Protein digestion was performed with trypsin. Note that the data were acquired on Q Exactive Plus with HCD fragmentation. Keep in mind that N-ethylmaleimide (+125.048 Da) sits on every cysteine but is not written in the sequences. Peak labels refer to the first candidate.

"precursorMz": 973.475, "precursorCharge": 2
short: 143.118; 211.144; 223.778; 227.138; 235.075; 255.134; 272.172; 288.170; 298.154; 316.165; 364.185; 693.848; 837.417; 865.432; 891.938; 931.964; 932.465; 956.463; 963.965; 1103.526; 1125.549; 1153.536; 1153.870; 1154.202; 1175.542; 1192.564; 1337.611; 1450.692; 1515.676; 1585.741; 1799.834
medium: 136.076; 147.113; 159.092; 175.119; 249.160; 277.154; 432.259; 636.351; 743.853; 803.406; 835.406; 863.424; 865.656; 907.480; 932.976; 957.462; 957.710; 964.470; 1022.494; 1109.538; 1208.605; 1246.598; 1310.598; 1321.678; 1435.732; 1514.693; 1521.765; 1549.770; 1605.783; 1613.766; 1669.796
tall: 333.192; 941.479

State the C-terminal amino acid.
Lysine [K].

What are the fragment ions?
147.113: y_1+ +K; 333.192: y_2+ +W; 432.259: y_3+ +V; 636.351: y_5+ +GF; 907.480: y_7+ +RD; 1022.494: y_8+ +D; 1109.538: y_9+ +S; 1208.605: y_10+ +V; 1321.678: y_11+ +L; 1435.732: y_12+ +N; 1669.796: y_14+ +SM(+15.99); 835.406: y_14++; 891.938: y_15++ +I; 277.154: b_2+ +YI; 364.185: b_3+ +S; 837.417: b_7+; 1310.598: b_11+; 1514.693: b_13+ +GF; 1613.766: b_14+ +V; 1799.834: b_15+ +W; 316.165: y_2-NH3+; 803.406: y_14-CH4SO++; 1246.598: b_11-CH4SO+; 1450.692: b_13-CH4SO+; 1549.770: b_14-CH4SO+; 249.160: a_2+; 941.479: precursor-CH4SO++; 964.470: precursor-H2O++; 235.075: internal-SM(+15.99); 136.076: Imm-Y; 159.092: Imm-W

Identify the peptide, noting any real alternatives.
{"YISM(+15.99)NLVSDRDGFVWK": "high"}

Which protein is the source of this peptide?
Lethal(2) giant larvae protein (l(2)gl, P08111), residues 549 to 564.

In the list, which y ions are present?
y1, y2, y3, y5, y7, y8, y9, y10, y11, y12, y14 and y15.

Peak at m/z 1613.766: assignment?
Ion: b_14+. m/z: 1613.766. Corresponds to the first 14 residues (YISMNLVSDRDGFV), charge 1+.